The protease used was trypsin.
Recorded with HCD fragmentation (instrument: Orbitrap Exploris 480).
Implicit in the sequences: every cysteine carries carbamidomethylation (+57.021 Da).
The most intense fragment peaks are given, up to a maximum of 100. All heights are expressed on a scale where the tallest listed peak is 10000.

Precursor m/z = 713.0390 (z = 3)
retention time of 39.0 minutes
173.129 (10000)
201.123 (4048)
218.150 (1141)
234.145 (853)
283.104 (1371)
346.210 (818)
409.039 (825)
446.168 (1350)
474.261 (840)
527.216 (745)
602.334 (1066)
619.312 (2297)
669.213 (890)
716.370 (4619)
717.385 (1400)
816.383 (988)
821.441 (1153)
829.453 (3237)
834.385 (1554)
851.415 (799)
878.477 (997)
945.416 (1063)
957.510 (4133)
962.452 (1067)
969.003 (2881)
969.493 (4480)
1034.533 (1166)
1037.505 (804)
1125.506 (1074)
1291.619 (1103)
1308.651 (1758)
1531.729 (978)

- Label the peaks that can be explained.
  y2 +AK = 218.150, y3 +Q = 346.210, y4 +Q = 474.261, y5 +Q = 602.334, y6 +N = 716.370, y7 +I = 829.453, y9 +GA = 957.510, y18++ = 969.003, b2 +TV = 201.123, b7 = 821.441, b8 +G = 878.477, b12++ = 619.312, b13 +A = 1308.651, b10-H2O = 1034.533, b13-NH3 = 1291.619, a2 = 173.129

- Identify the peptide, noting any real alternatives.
  TVTYRVTGSSQGAINQQQAK
Probability: 99%

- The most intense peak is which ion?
  m/z 173.129 is assigned as a2, that is, the first 2 residues (TV), charge 1+, minus CO.

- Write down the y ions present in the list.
  y2, y3, y4, y5, y6, y7, y9 and y18.

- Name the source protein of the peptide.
  SEA domain-containing protein (RvY_16129-2, A0A1D1VXD7, Ramazzottius varieornatus), residues 228 to 247.